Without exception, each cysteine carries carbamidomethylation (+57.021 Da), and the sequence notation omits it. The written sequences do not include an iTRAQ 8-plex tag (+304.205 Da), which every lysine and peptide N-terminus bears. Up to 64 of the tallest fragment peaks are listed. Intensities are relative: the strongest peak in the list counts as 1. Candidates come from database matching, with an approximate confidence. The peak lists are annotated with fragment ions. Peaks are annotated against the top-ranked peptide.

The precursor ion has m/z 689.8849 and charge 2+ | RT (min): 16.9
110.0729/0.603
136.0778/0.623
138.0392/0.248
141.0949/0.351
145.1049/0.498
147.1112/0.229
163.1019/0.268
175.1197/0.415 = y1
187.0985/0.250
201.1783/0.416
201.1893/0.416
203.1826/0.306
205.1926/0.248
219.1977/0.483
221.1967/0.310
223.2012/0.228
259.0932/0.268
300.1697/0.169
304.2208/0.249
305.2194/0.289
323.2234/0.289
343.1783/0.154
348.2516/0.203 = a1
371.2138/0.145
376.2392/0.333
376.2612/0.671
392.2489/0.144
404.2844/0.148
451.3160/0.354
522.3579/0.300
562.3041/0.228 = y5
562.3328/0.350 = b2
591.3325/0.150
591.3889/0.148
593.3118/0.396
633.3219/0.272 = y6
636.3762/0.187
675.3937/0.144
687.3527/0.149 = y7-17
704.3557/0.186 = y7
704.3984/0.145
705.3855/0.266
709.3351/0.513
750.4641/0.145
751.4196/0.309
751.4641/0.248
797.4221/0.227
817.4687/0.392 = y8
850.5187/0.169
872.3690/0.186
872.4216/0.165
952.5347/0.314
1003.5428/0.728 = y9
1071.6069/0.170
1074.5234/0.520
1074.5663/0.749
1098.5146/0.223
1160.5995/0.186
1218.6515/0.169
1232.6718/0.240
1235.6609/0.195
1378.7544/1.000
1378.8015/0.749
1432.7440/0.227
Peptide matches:
1. AWIAASSNVR | fairly high
Mods: only the fixed ones | Chemical formula: C54[13C]7H99N18[15N]O17 | Calculated mass: 1377.7672 Da | Mass error: -8.6 ppm | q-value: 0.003 | Taxon: Arachis hypogaea | Precursor neutral mass: 1377.755 Da | Residues the ladder does not order: S6-V9

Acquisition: The sample analysed here came from Arachis hypogaea. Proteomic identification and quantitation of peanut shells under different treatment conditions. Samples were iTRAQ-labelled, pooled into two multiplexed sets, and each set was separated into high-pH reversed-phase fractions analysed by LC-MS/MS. The sample: run type: fraction series; material: shell; extract: high-pH reversed-phase peptide fraction; itraq channels: mixed treatment conditions. The proteins were cleaved with trypsin. Which instrument? TripleTOF 5600.